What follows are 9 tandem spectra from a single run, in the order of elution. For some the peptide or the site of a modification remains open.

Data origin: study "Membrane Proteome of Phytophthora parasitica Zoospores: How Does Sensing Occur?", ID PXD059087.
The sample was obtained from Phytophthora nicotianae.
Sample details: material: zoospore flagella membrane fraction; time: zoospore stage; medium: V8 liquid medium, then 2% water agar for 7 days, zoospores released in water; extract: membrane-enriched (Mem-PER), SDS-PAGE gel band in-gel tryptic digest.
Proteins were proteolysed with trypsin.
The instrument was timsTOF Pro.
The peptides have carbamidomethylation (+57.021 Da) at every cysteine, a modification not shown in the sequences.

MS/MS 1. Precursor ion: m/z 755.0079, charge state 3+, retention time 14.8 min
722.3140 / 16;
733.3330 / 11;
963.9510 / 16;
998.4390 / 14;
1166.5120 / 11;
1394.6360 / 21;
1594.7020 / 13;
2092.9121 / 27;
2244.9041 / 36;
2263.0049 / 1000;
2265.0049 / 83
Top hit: VADAENEHKGDVEAEMAEYR
Estimated confidence: probable, 90%
PTMs: none
Error: +7.1 ppm
Specificity: one end was not made by the enzyme
Residues whose order the peaks leave open: V1-A2, D3-D11, M16-R20
Ion assignments: 733.3330 -> b14^2+; 998.4390 -> y8; 1166.5120 -> b11; 1394.6360 -> b13; 1594.7020 -> b15; 2092.9121 -> y18; 2263.0049 -> precursor

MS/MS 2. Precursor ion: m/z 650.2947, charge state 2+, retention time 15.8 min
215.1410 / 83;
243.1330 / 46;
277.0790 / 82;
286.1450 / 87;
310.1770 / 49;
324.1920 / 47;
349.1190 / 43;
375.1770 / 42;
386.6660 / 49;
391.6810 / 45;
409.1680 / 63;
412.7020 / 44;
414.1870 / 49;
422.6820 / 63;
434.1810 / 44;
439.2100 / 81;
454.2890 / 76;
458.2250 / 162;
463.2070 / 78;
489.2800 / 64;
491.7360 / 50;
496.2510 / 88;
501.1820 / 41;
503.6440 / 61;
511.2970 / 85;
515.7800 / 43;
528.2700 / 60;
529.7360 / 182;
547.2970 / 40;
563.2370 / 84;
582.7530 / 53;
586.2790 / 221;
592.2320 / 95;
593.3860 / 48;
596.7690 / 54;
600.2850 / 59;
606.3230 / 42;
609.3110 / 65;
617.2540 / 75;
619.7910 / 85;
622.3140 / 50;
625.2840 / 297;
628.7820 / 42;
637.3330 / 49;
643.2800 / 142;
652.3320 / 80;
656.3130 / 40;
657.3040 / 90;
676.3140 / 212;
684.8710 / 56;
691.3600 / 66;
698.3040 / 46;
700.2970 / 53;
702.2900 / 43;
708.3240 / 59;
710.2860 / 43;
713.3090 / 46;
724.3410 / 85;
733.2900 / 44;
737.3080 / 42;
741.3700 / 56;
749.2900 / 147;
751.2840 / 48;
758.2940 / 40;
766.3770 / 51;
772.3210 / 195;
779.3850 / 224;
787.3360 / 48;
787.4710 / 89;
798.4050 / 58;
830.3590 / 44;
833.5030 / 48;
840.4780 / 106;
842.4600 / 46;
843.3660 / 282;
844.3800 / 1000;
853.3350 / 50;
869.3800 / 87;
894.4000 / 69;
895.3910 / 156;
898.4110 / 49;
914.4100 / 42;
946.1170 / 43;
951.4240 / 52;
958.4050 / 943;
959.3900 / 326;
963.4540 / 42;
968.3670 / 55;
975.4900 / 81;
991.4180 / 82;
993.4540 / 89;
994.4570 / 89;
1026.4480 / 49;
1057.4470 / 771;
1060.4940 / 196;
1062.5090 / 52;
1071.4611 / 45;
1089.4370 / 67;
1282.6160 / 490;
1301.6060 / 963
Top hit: ELVDAM(ox)EAN(deam)YK
Estimated confidence: probable, 95%
PTMs: oxidation on M6 and deamidation on N9
Error: +3.7 ppm
Residues whose order the peaks leave open: E1-L2, V3-D4, E7-N9, Y10-K11
Ion assignments: 215.1410 -> a2; 243.1330 -> b2; 310.1770 -> y2; 324.1920 -> b3-H2O; 386.6660 -> y6^2+; 439.2100 -> b4-H2O; 528.2700 -> b5; 625.2840 -> y5; 657.3040 -> b6-H2O; 708.3240 -> y6-CH4SO; 772.3210 -> y6; 843.3660 -> y7; 993.4540 -> y9-CH4SO; 994.4570 -> y9-CH4SO M+1; 1057.4470 -> y9

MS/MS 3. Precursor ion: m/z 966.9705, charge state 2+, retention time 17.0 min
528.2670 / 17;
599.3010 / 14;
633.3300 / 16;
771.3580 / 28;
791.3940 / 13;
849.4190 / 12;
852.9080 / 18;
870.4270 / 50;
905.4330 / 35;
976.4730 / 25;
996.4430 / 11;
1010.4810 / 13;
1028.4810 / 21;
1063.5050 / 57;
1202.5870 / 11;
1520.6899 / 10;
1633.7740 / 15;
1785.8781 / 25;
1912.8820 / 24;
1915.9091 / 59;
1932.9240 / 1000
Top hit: VEAIDAGDVSAGGSAGSGAK(me)AE
Estimated confidence: uncertain, 45%
Runners-up: VEAIDAGDVSAGGSAGSGAKAE(me), uncertain, 40%
Source protein: Ubiquitin-like domain-containing protein (AM587_10015788, W2J5J9)
Ion assignments under the best match: 528.2670 -> b5; 599.3010 -> b6; 633.3300 -> y7; 771.3580 -> b8; 791.3940 -> y9; 849.4190 -> b20-NH3^2+; 852.9080 -> y20^2+; 870.4270 -> b9; 905.4330 -> y11; 976.4730 -> y12; 1010.4810 -> b11-H2O; 1028.4810 -> b11; 1063.5050 -> y13; 1520.6899 -> y18; 1633.7740 -> y19; 1785.8781 -> b21; 1932.9240 -> precursor

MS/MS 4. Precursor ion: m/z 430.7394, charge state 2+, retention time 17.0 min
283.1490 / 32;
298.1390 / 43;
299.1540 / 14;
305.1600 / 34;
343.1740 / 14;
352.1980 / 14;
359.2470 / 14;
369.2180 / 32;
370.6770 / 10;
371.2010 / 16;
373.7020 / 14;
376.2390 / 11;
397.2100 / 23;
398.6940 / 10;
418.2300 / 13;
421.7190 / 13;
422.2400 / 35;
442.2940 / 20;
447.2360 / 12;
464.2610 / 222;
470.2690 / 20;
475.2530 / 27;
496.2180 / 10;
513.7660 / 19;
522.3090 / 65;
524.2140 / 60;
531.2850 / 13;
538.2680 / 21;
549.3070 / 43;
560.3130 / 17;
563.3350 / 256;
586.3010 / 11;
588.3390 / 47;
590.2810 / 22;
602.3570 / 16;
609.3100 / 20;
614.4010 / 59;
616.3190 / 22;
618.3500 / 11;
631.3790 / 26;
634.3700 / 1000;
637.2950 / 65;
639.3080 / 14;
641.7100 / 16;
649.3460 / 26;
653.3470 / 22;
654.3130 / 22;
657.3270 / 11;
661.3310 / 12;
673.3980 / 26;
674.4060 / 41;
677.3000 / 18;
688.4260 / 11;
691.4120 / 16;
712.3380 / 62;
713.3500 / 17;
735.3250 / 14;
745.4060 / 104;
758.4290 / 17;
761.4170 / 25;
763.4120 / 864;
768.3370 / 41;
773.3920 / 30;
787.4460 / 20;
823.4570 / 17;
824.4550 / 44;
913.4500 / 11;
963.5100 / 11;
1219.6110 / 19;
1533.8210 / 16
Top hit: PEAVAAFR
Estimated confidence: secure, 98%
PTMs: none
Error: +10.5 ppm
Source protein: Phosphoglycerate kinase (AM587_10005329, W2GFK5)
Specificity: one end was not made by the enzyme
Residues whose order the peaks leave open: A5-R8
Ion assignments: 298.1390 -> b3; 305.1600 -> y2-NH3; 373.7020 -> y7-NH3^2+; 397.2100 -> b4; 447.2360 -> y4-NH3; 464.2610 -> y4; 563.3350 -> y5; 634.3700 -> y6; 745.4060 -> y7-H2O; 763.4120 -> y7

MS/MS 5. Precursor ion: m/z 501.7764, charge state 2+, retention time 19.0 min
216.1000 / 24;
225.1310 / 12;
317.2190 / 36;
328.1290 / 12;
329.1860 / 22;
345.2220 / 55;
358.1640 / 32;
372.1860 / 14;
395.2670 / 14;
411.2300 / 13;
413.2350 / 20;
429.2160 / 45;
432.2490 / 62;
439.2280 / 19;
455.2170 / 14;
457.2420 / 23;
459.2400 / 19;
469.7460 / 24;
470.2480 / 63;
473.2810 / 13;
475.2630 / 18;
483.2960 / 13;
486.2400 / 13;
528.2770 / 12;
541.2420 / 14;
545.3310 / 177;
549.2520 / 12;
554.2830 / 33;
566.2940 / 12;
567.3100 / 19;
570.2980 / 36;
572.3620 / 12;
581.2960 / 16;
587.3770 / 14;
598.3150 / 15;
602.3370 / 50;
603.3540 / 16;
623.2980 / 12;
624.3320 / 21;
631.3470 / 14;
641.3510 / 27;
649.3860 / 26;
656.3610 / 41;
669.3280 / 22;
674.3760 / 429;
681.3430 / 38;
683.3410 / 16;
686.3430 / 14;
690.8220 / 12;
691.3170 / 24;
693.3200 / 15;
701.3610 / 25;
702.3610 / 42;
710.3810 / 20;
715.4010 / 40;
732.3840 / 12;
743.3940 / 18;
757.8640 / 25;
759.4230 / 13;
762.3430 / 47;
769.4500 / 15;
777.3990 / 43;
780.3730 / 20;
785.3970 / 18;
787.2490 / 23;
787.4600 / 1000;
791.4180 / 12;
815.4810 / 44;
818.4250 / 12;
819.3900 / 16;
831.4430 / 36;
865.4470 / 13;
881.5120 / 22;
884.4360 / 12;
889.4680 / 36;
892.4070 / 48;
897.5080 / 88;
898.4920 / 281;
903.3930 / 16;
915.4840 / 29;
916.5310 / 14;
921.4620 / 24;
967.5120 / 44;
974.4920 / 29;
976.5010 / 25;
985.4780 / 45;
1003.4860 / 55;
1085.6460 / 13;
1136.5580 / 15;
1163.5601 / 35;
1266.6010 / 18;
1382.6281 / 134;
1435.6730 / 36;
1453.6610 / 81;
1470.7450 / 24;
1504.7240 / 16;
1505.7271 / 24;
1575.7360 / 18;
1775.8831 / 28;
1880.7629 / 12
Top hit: SQLELDVAK
Estimated confidence: secure, 99%
PTMs: none
Error: -1.1 ppm
Specificity: one end was not made by the enzyme
Residues whose order the peaks leave open: S1-Q2, A8-K9
Ion assignments: 216.1000 -> b2; 317.2190 -> y3; 329.1860 -> b3; 358.1640 -> ELD internal; 432.2490 -> y4; 545.3310 -> y5; 554.2830 -> b5-NH3; 656.3610 -> y6-H2O; 674.3760 -> y6; 686.3430 -> b6; 769.4500 -> y7-H2O; 785.3970 -> b7; 787.4600 -> y7; 897.5080 -> y8-H2O; 898.4920 -> y8-NH3

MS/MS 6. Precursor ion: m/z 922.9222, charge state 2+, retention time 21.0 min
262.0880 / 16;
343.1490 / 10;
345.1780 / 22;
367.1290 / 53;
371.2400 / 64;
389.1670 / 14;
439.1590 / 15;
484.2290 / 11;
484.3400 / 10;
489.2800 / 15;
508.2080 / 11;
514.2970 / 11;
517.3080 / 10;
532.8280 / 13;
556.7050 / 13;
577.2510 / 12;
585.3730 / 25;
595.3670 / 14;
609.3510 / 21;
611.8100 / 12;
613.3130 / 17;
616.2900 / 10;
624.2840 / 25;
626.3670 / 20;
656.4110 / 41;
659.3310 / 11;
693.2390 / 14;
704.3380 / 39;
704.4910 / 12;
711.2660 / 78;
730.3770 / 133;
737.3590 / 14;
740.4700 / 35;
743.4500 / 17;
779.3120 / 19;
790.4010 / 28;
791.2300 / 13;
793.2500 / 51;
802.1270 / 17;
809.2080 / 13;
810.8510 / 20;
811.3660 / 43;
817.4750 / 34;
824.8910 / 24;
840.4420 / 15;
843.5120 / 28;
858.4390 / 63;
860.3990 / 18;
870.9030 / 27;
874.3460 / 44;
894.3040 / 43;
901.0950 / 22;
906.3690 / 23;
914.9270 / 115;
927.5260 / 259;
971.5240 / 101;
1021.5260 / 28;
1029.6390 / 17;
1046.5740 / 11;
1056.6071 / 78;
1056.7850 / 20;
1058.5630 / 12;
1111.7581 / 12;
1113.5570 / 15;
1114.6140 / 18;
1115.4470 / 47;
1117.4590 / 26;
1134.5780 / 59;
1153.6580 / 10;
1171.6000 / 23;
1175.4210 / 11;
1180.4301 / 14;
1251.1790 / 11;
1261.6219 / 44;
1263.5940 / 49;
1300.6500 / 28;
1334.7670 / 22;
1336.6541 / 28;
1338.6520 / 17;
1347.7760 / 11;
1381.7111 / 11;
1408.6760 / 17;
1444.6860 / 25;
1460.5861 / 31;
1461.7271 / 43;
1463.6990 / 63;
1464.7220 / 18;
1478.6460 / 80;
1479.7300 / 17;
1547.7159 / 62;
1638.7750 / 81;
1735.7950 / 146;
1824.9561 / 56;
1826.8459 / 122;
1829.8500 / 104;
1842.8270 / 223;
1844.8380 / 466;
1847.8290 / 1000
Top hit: KADGSATVQLYSDAACTS
Estimated confidence: favoured, 80%
Ion assignments: 367.1290 -> y3; 693.2390 -> y7-H2O; 704.3380 -> b14^2+; 711.2660 -> y7; 730.3770 -> b8; 811.3660 -> b16-NH3^2+; 840.4420 -> b9-H2O; 858.4390 -> b9; 874.3460 -> y8; 971.5240 -> b10; 1115.4470 -> y10; 1134.5780 -> b11; 1336.6541 -> b13; 1638.7750 -> b16; 1844.8380 -> precursor

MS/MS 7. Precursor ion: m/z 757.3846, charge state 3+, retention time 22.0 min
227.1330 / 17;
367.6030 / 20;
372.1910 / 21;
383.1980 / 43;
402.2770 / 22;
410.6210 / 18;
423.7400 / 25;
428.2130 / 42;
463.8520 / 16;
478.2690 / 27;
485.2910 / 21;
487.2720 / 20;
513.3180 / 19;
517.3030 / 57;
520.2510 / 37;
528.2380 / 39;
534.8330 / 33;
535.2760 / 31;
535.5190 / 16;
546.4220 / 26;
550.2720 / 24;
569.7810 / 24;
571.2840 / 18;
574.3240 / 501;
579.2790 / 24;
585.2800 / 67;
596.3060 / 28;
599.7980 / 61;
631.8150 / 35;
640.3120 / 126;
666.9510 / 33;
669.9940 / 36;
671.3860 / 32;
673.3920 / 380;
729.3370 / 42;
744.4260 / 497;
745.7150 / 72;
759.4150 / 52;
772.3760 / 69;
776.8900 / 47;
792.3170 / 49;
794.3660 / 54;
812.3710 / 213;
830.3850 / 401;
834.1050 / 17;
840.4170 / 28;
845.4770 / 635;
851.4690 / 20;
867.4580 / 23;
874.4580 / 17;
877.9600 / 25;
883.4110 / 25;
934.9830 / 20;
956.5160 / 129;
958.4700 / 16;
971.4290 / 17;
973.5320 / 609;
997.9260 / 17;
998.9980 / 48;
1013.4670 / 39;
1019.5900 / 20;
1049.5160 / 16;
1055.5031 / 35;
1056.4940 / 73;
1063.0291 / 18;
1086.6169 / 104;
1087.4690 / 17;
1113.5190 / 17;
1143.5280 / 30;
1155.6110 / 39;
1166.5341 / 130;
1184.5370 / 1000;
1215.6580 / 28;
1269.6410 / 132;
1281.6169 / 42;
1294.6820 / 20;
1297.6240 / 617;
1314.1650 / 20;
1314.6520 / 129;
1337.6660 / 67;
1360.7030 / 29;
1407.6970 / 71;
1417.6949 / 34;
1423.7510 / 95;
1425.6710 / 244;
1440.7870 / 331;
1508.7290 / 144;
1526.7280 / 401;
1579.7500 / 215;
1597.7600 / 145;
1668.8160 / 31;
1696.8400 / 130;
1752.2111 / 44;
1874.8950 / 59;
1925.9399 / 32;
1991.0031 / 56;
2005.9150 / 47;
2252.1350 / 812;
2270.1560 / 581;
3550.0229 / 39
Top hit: unknown

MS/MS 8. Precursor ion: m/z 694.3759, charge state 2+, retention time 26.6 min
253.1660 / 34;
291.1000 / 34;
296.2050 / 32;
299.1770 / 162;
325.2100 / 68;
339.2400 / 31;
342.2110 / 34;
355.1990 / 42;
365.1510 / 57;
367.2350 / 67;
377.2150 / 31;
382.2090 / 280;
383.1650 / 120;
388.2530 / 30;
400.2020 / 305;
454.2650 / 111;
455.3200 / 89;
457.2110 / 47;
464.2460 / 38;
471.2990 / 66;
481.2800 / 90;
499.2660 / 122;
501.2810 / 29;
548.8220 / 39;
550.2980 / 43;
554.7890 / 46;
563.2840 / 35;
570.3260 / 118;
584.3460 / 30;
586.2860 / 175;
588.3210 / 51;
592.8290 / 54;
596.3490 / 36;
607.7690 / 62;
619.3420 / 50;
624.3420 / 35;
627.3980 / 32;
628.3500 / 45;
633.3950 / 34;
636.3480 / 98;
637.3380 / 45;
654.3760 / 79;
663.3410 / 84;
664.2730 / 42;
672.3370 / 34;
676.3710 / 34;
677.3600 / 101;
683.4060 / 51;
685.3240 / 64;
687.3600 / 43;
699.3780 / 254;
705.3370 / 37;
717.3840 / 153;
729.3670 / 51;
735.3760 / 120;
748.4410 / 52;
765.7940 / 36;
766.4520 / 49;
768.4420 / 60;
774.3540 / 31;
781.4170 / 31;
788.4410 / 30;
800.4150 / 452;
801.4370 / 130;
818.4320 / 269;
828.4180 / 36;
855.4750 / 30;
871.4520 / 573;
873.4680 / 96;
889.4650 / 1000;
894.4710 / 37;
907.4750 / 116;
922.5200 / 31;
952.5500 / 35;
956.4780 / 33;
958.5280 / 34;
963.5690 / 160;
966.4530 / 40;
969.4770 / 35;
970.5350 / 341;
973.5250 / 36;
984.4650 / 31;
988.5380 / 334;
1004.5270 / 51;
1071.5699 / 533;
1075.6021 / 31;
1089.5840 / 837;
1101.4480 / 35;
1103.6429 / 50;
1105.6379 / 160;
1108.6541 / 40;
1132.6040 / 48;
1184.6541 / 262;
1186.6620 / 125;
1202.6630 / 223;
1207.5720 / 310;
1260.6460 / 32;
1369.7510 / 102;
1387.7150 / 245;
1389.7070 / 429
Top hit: NALTVATLSVSSD(-h2o)K
Estimated confidence: outside chance, 35%
Runners-up: NALTVATLS(-h2o)VSSDK, outside chance, 15%; NALTVATLSVS(-h2o)SDK, outside chance, 15%; NALTVATLSVSS(-h2o)DK, outside chance, 15%
Ion assignments under the best match: 299.1770 -> b3; 382.2090 -> b4-H2O; 481.2800 -> b5-H2O; 570.3260 -> b6; 586.2860 -> y6-H2O; 592.8290 -> y12-H2O^2+; 628.3500 -> y13-H2O^2+; 699.3780 -> y7-H2O; 717.3840 -> y7; 766.4520 -> b8-H2O; 800.4150 -> y8-H2O; 818.4320 -> y8; 871.4520 -> y9-H2O; 889.4650 -> y9; 952.5500 -> b10-H2O; 970.5350 -> y10-H2O; 988.5380 -> y10; 1071.5699 -> y11-H2O; 1089.5840 -> y11; 1184.6541 -> y12-H2O; 1202.6630 -> y12

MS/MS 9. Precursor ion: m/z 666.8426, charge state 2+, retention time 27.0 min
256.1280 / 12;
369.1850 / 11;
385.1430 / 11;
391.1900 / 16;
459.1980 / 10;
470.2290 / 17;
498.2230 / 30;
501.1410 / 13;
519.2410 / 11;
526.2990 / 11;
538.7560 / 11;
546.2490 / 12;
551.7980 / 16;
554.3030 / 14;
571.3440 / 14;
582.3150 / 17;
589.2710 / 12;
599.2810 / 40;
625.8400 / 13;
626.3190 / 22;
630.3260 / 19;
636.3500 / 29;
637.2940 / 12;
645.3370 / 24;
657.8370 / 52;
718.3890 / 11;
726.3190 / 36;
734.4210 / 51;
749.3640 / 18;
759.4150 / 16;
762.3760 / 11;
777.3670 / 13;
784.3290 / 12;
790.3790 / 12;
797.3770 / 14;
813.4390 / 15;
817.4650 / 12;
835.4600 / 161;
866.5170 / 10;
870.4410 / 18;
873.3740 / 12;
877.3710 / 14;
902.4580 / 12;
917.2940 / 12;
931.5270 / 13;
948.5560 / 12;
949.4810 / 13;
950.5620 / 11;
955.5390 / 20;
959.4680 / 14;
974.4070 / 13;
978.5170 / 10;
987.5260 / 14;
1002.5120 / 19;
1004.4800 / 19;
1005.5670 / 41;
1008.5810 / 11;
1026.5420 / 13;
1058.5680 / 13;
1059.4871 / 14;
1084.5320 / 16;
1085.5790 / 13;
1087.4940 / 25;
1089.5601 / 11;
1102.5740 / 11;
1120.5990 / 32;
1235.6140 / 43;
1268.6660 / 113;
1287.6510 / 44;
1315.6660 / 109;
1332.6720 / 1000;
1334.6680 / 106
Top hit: PDDGLTVM(ox)EIVK
Estimated confidence: secure, 99%
PTMs: oxidation on M8
Error: +4.8 ppm
Specificity: one end was not made by the enzyme
Residues whose order the peaks leave open: V7-E9, V11-K12
Ion assignments: 385.1430 -> b4; 470.2290 -> a5; 498.2230 -> b5; 551.7980 -> y10-H2O^2+; 571.3440 -> y5-CH4SO; 657.8370 -> precursor-H2O^2+; 734.4210 -> y6; 817.4650 -> y7-H2O; 835.4600 -> y7; 931.5270 -> y8-NH3; 948.5560 -> y8; 974.4070 -> b9; 1005.5670 -> y9; 1087.4940 -> b10; 1102.5740 -> y10-H2O; 1120.5990 -> y10; 1235.6140 -> y11; 1332.6720 -> precursor